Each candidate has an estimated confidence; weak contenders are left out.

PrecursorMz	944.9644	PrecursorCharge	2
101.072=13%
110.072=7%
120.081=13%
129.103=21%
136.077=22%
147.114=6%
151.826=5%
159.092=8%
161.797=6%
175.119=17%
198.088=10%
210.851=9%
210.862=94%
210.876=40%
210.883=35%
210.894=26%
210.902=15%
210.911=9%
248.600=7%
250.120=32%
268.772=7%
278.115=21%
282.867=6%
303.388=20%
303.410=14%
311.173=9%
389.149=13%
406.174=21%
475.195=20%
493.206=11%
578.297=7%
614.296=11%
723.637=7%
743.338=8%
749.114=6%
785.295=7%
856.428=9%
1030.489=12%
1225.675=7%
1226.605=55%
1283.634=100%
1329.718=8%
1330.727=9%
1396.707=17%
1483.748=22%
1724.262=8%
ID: NYQSIGPVSSLEFYER
Confidence in the match: almost certain, 99%
Molecular formula: C85H125N21O28 | Precursor error: +7.4 ppm | Share of listed intensity explained: 50% | Bonds covered: 10 of 15 | From protein: Bleomycin hydrolase (Dmel\CG1440, X2JEJ0) | Residues: 338-353 | Organism: Drosophila melanogaster
Fragment annotation: 1283.634 (y11), 1226.605 (y10), 250.120 (a2), 136.077 (immonium Y), 1483.748 (y13), 406.174 (b3), 278.115 (b2), 475.195 (b4-H2O), 175.119 (y1), 1396.707 (y12), 120.081 (immonium F), 101.072 (immonium Q), 389.149 (b3-NH3), 1030.489 (y8), 614.296 (y4), 493.206 (b4), 856.428 (y6), 743.338 (y5)

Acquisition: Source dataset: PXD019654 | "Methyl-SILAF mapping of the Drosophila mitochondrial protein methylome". Sample source (organism): Drosophila melanogaster. The protease used was trypsin. Fragmentation was done with HCD.